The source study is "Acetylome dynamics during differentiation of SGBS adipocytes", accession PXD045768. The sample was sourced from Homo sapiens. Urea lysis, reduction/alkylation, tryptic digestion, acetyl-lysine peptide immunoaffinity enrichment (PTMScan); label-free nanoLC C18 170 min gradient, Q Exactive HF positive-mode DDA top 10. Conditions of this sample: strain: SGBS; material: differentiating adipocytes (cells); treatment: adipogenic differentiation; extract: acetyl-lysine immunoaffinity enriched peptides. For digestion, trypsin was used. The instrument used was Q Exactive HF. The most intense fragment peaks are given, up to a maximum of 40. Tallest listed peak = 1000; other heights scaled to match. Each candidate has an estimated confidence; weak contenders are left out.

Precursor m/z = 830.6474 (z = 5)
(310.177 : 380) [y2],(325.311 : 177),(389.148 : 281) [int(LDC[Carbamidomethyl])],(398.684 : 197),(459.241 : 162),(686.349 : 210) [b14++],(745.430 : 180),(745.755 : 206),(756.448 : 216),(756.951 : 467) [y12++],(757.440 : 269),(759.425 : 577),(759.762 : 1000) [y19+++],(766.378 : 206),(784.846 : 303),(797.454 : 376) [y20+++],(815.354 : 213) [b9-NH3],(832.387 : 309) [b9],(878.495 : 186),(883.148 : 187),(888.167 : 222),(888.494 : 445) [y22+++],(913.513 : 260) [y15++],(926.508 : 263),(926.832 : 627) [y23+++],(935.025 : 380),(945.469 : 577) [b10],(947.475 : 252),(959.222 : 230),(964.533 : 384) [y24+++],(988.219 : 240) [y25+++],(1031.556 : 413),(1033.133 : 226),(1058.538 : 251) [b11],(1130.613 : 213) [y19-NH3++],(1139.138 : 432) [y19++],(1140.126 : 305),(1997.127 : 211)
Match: KDGNASGTTLLEALDC[Carbamidomethyl]ILPPTRPTDK[Carbamyl]PLRLPLQDVYK 0.35
Measured neutral mass: 4148.201 Da